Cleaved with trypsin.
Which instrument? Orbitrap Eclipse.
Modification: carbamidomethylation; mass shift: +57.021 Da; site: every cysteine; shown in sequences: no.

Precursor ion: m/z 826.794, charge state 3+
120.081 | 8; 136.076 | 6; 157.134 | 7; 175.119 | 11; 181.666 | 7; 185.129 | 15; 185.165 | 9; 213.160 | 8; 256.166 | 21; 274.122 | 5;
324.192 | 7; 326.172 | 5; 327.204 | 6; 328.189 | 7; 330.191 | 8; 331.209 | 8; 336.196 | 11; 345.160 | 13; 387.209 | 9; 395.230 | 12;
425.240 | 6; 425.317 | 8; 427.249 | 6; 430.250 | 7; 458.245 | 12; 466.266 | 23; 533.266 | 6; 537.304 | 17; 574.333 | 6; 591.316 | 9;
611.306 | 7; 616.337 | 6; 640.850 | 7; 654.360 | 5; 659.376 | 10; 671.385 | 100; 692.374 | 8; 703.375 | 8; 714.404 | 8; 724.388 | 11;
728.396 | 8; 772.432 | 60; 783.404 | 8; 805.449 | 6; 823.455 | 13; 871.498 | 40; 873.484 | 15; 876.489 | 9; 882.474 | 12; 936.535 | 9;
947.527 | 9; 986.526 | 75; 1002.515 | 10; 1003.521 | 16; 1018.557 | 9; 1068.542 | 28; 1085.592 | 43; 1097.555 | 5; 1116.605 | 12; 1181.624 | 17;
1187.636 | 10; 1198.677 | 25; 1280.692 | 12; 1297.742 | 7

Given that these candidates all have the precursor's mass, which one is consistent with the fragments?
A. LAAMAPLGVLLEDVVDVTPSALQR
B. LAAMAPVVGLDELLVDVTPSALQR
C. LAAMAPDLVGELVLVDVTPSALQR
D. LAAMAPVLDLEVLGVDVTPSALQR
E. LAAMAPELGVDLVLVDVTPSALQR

C; LAAMAPDLVGELVLVDVTPSALQR. Match counts for b and y ions: 12 for A, 15 for B, 19 for C, 14 for D and 17 for E.

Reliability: 99%
Identified fragments: y6 (671.385) | y9 (986.526) | y7 (772.432) | y10 (1085.592) | y8 (871.498) | b11 (1068.542) | y11 (1198.677) | b3 (256.166) | b12 (1181.624) | b2 (185.129) | internal-AAMA (345.160) | b13 (1280.692) | b9 (882.474) | b5 (458.245) | y6 2+ (336.196) | y1 (175.119) | internal-LV-CO (185.165) | b4 (387.209) | b8 (783.404) | internal-LV (213.160) | internal-DLV (328.189) | a2 (157.134) | internal-PDLVGE (611.306) | a5 (430.250) | y12 (1297.742) | internal-PDLV (425.240) | y5 (574.333) | y8-H2O 2+ (427.249) | y6-NH3 (654.360) | internal-PDL (326.172) | internal-AAM (274.122)